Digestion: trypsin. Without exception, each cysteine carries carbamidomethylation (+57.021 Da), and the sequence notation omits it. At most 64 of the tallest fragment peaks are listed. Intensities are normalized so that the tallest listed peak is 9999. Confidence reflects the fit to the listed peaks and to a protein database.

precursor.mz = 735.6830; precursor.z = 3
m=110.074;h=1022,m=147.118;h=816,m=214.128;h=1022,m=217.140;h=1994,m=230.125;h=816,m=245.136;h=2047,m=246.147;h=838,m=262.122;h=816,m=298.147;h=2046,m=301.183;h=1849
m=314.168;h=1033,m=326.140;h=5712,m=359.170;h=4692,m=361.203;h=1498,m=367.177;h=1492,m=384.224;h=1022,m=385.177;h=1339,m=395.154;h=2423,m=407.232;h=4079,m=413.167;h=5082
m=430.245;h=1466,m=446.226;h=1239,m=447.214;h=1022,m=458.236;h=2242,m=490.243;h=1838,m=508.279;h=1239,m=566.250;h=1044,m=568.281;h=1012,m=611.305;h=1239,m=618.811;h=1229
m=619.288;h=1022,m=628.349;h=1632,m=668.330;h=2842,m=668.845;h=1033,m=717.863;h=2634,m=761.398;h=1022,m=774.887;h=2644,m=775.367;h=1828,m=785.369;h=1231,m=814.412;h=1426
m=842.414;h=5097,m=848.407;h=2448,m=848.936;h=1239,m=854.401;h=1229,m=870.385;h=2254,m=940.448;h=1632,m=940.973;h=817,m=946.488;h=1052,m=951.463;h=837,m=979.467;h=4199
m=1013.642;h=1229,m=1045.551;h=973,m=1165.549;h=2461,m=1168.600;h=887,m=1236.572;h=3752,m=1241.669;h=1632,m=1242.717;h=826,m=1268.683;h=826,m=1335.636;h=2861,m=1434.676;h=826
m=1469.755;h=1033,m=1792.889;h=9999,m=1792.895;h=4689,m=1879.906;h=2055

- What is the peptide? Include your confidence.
  (pyro)-QDVSPFNVVAWHGNYTPYK
Reliability: 0.99

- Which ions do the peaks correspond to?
  1792.89,y15+
326.14,b3+
842.41,y7+
413.17,b4+
359.17,PFN internal
979.47,y8+
407.23,y3+
1236.57,y10+
1335.64,y11+
668.33,y11++
774.89,y13++
717.86,y12++
1165.55,y9+
848.41,y14++
395.15,b4-H2O+
870.39,b8+
458.24,PFNV internal
1879.91,y16+
298.15,a3+
490.24,y8++
628.35,PFNVVA internal
940.45,y16++
385.18,a4+
508.28,y4+
785.37,y6+
618.81,y10++
384.22,NVVA internal
951.46,b9-H2O+
1434.68,y12+
147.12,y1+
262.12,FN internal

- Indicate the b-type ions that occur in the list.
  b3, b4 and b8.